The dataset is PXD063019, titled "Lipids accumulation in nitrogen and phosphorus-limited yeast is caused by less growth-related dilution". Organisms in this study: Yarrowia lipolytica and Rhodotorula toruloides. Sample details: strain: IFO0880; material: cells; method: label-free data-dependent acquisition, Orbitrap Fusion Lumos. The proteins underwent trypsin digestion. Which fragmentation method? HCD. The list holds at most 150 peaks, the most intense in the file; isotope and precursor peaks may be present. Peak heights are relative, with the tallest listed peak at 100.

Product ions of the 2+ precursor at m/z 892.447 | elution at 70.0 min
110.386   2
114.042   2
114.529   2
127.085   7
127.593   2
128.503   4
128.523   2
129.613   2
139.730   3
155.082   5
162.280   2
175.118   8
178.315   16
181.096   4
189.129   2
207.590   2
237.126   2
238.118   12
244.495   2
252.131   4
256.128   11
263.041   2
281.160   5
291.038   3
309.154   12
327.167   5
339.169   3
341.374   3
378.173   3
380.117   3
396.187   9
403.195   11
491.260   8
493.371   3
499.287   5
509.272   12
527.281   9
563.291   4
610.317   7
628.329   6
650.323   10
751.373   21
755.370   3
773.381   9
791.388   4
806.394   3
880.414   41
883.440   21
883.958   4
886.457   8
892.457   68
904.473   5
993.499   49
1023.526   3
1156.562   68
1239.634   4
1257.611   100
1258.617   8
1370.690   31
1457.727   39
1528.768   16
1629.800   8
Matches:
1. GPTASLTYIETSTWTR - 0.99
Mods: none | Matched intensity: 75% | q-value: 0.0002 | Precursor neutral mass: 1782.879 Da | Residues whose order the peaks leave open: G1-P2, T13-T15
Peak labels:
127.085: a2
155.082: b2
175.118: y1
238.118: b3-H2O
256.128: b3
309.154: b4-H2O
327.167: b4
396.187: b5-H2O
499.287: a6
509.272: b6-H2O
527.281: b6
563.291: y4
610.317: b7-H2O
628.329: b7
650.323: y5
751.373: y6
773.381: b8-H2O
791.388: b8
806.394: y14-H2O++
880.414: y7
883.440: prec-H2O++
886.457: b9-H2O
904.473: b9
993.499: y8
1156.562: y9
1257.611: y10
1258.617: y10 13C
1370.690: y11
1457.727: y12
1528.768: y13
1629.800: y14